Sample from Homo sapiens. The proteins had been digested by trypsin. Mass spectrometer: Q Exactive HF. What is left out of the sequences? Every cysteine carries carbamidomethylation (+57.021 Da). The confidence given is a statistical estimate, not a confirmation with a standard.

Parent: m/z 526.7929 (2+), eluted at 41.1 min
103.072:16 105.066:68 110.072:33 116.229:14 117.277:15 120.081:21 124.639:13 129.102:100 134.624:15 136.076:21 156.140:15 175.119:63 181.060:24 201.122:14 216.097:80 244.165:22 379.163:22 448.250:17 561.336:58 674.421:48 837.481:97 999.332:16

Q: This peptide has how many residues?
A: Peptide length = 9 residues.

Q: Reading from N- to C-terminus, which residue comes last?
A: Arginine, symbol R.

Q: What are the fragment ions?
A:
ion	m/z
y7	837.481
b2	216.097
y1	175.119
y5	561.336
y6	674.421
b3	379.163
immonium Y	136.076
y4	448.250
internal-LS	201.122

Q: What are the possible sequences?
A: SQYILSVSR (0.99)